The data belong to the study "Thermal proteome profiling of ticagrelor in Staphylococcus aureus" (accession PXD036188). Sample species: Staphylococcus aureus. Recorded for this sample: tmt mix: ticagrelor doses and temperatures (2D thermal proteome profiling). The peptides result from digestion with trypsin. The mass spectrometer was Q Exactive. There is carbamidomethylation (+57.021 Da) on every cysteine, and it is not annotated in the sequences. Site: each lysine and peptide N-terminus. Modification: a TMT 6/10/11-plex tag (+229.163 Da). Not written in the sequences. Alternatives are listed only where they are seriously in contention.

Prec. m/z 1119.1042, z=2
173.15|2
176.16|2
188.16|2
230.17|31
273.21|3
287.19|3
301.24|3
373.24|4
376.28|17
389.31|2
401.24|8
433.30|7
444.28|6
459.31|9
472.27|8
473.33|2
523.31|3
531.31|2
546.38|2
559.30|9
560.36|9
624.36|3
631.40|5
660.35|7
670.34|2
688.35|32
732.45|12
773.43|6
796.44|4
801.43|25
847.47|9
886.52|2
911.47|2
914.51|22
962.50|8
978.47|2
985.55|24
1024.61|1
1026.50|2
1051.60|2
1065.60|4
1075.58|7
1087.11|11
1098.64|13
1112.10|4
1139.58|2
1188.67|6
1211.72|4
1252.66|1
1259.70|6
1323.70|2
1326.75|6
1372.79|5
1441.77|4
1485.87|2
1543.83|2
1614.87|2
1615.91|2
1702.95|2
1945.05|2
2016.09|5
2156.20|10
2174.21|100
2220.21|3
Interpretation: GNASEILALIDDTATM(ox)K (prob. 99%)
Modifications: oxidation on M16
Calculated monoisotopic mass: 2236.2026 Da
Precursor error: -3.9 ppm
Cleavages seen: 15 of 16
Taxon: Staphylococcus aureus
Precursor neutral mass: 2236.194 Da
Order not fixed by the main ion series: T13-A14
Annotated peaks: 376.28 = y1 | 523.31 = y2 | 624.36 = y3 | 796.44 = y5 | 911.47 = y6 | 1026.50 = y7 | 1139.58 = y8 | 1252.66 = y9 | 1323.70 = y10 | 287.19 = b1 | 401.24 = b2 | 472.27 = b3 | 559.30 = b4 | 688.35 = b5 | 801.43 = b6 | 914.51 = b7 | 985.55 = b8 | 1098.64 = b9 | 1211.72 = b10 | 1326.75 = b11 | 1441.77 = b12 | 459.31 = y2-CH4SO | 560.36 = y3-CH4SO | 631.40 = y4-CH4SO | 732.45 = y5-CH4SO | 847.47 = y6-CH4SO | 962.50 = y7-CH4SO | 1075.58 = y8-CH4SO | 1188.67 = y9-CH4SO | 1259.70 = y10-CH4SO | 1372.79 = y11-CH4SO | 1485.87 = y12-CH4SO | 670.34 = b5-H2O | 373.24 = a2 | 444.28 = a3 | 531.31 = a4 | 660.35 = a5 | 773.43 = a6 | 886.52 = a7 | 1087.11 = prec-CH4SO^2 | 230.17 = tag ion